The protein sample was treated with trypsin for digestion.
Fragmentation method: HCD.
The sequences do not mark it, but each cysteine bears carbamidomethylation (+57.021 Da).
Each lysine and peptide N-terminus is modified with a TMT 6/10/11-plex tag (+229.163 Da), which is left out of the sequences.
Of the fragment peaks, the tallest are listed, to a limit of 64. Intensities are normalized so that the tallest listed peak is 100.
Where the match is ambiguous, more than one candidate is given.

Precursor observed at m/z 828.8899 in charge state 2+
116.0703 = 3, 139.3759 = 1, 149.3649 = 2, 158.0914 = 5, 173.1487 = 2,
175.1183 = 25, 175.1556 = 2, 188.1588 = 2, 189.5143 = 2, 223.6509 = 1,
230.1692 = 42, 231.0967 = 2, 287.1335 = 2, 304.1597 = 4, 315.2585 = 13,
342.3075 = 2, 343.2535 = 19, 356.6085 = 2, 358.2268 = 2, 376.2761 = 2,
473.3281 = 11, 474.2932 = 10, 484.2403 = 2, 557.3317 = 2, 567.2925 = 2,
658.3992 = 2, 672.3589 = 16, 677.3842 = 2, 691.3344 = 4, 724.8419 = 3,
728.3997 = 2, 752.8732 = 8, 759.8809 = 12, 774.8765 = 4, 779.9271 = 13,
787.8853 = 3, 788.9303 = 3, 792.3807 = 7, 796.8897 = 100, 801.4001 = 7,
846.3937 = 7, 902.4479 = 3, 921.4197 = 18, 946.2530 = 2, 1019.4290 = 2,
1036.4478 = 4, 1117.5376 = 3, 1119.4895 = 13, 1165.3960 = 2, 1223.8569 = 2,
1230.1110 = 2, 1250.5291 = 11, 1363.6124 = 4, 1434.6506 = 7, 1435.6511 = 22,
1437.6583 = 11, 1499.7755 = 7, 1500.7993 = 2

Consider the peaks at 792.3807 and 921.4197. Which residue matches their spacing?
The gap equals 129.0390 and corresponds to glutamate (E), which has a residue mass of 129.0426.

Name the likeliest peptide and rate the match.
1) LMM[+15.9949]DETTNATER - 98%

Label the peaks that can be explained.
y1-NH3 = 158.0914 | y1 = 175.1183 | intact tag = 230.1692 | y2-NH3 = 287.1335 | y2 = 304.1597 | a1 = 315.2585 | b1 = 343.2535 | b2 = 474.2932 | b3-CH4SO = 557.3317 | b4-CH4SO = 672.3589 | y6 = 691.3344 | y7 = 792.3807 | prec-CH4SO++ = 796.8897 | b5-CH4SO = 801.4001 | b6-CH4SO = 902.4479 | y8 = 921.4197 | y9-NH3 = 1019.4290 | y9 = 1036.4478 | b8-CH4SO = 1117.5376 | y10-CH4SO = 1119.4895 | y11-CH4SO = 1250.5291

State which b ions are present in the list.
b1 and b2.